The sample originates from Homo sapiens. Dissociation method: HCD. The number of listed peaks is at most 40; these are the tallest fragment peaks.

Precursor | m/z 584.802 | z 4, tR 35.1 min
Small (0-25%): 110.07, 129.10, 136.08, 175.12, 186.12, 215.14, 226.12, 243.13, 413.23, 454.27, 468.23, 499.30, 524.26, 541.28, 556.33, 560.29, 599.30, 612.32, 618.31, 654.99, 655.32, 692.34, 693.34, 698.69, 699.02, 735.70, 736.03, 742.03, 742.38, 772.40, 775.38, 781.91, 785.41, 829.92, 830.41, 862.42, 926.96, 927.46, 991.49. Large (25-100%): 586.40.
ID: IELQGHNDRVQALSYAQHTR (strong, 90%)
Elemental formula: C99H158N34O32 | Explained intensity: 44% | Protein's organism: Homo sapiens | Neutral mass: 2335.179 Da
What each peak is: 110.07 Imm-H | 136.08 Imm-Y | 175.12 y1 | 215.14 a2 | 243.13 b2 | 413.23 y3 | 524.26 b5-NH3 | 541.28 y4 | 599.30 b16^3 | 612.32 y5 | 618.31 y16^3 | 698.69 y18^3 | 699.02 y18^3 M+1 | 772.40 b14-H2O^2 | 775.38 y6 | 829.92 y14^2 | 862.42 y7 | 926.96 y16^2 | 927.46 y16^2 M+1